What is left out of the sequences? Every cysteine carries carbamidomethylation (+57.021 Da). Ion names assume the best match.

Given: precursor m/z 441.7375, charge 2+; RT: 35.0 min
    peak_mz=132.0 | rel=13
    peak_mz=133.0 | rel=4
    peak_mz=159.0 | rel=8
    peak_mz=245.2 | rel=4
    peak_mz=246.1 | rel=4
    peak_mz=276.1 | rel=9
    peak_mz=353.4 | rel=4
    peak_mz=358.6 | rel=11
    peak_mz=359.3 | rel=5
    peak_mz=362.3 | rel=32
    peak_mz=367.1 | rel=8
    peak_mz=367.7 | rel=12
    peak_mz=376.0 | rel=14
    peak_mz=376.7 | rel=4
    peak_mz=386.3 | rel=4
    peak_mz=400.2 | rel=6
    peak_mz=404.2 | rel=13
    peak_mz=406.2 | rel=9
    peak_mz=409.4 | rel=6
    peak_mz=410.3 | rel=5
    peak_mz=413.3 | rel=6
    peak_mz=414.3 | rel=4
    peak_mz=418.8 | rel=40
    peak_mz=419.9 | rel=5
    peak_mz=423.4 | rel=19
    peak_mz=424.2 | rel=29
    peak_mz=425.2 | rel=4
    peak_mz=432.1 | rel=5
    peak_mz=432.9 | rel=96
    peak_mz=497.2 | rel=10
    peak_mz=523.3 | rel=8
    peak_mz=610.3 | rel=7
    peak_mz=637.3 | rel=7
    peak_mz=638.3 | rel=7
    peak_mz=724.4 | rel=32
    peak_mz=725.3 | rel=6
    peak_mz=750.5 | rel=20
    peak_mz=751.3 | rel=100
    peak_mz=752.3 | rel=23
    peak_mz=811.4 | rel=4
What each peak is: [(132.0, "y(1)+"), (497.2, "y(4)+"), (724.4, "y(6)+"), (811.4, "y(7)+"), (406.2, "y(7)++"), (159.0, "b(2)+"), (386.3, "b(4)+"), (523.3, "b(5)+"), (638.3, "b(6)+"), (751.3, "b(7)+"), (432.9, "precursor-H2O++"), (725.3, "y(6)+ isotope"), (752.3, "b(7)+ isotope")]
Sequences that fit:
* ASNLHDLL (0.99)
Molecular formula: C38H63N11O13 | Precursor error: -0.3 ppm | Explained intensity: 53% | Bonds covered: 6 of 7 | Stretches of unproven order: N3-L4

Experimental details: Sample conditions: run type: standard; material: synthetic tryptic peptide pool. Instrument and fragmentation method: Orbitrap Fusion ETD, CID. Low-resolution MS/MS; allow 0.5 m/z on fragment masses. Sample: chemically synthesised peptides.